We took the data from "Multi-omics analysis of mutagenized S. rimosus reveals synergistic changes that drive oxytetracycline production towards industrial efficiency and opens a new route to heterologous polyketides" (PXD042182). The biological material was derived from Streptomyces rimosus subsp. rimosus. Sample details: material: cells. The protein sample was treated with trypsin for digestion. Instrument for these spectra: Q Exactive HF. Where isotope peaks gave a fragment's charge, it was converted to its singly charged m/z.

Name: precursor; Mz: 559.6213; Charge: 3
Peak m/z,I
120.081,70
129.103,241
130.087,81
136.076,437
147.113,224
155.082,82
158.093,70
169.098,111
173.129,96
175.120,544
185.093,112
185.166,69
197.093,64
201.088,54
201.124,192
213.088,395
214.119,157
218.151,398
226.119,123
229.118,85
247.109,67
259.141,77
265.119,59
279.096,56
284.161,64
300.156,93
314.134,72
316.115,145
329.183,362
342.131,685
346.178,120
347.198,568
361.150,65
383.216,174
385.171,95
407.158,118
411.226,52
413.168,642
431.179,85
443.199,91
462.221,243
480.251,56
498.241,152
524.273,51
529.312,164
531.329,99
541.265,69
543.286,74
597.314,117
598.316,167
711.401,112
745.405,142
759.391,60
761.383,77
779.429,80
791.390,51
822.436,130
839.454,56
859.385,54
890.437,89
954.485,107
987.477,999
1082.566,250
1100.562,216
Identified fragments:
y1 +K 147.113
y4 +LRD 531.329
y6 +DD 761.383
y8 +PE 987.477
y9 +L 1100.562
b2 +VN 214.119
y1-H2O 129.103
y1-NH3 130.087
b2-NH3 197.093
internal PED 342.131
imm(Y) 136.076
Putative IDs:
1) VNYTVLPEDDLRDK (prob. 99%)
PTMs: none
Formula: C73H117N19O26
Theoretical neutral mass: 1675.8417 Da
Precursor mass error: +0.2 ppm
Bonds covered: 6 of 13
Protein's organism: Streptomyces rimosus
Precursor neutral mass: 1675.842 Da
Residues whose order the peaks leave open: V1-N2, Y3-V5, P7-E8, L11-D13